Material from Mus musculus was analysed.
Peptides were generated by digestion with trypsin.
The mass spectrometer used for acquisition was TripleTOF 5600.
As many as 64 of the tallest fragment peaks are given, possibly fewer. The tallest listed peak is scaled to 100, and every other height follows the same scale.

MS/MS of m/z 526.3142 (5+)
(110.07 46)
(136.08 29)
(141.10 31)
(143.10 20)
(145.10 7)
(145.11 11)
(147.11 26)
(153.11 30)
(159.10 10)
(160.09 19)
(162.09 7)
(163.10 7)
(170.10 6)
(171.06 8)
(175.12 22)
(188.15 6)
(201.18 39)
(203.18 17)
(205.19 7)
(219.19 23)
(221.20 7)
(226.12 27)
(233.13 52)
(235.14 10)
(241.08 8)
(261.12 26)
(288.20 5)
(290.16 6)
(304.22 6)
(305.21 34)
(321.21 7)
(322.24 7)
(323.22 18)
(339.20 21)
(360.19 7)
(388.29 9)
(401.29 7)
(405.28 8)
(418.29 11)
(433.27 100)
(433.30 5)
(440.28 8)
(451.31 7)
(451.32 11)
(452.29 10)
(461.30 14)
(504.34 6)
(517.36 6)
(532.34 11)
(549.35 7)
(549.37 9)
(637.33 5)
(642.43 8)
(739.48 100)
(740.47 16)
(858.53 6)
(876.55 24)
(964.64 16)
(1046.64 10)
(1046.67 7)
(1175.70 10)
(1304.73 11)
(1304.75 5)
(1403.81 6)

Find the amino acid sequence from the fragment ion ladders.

The neutral mass calculated from the precursor m/z 526.3142 and charge 5+ is 2626.535 Da.

y ladder, read from the C-terminal end, beginning with water plus a proton (19.018):
y1 175.12: +156.10 = R
y2 288.20: +113.08 = L/I
y3 401.29: +113.09 = L/I
y5 642.43: +241.14 = a gap, perhaps L/I + Q
y6 739.48: +97.05 = P
y7 876.55: +137.07 = H
y9 1046.64: +170.09 = a gap, perhaps A + V, or G + L/I
y10 1175.70: +129.06 = E
y11 1304.73: +129.03 = E
y12 1403.81: +99.08 = V
From the last y ion up to MH+: 1223.73 = a stretch that the mass alone does not identify

From a start of one proton (1.007), the b ions read from the N-terminal end:
b1 433.27: +432.26 = Q with the terminal +304.21
b2 532.34: +99.07 = V
b3 964.64: +432.30 = K(+304.21)

Joining the ladders at b 964.64 and y 1403.81: 260.10 = a gap, perhaps E + M, or P + Y

From these steps alone: (itraq8)-QVK(itraq8){260.10}VEE{170.09}HP{241.14}LLR. L = Leu or Ile.

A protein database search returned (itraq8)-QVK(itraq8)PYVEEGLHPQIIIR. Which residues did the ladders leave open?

260.10: PY, 260.116 by calculation
170.09: GL, 170.106 by calculation
241.14: QI, 241.143 by calculation
The whole peptide comes to 2626.542 Da, against 2626.535 measured.

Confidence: very strong
Peak annotations: y6 = 739.48; b1 = 433.27; Imm-H = 110.07; Imm-Y = 136.08; y7 = 876.55; y1 = 175.12; int PQI = 339.20; b3 = 964.64; b2 = 532.34; y11 = 1304.73; y9 = 1046.64; y10 = 1175.70; int PQII = 452.29; y5 = 642.43; a1 = 405.28; int PYV = 360.19; y3 = 401.29; y12 = 1403.81; a2 = 504.34; y2 = 288.20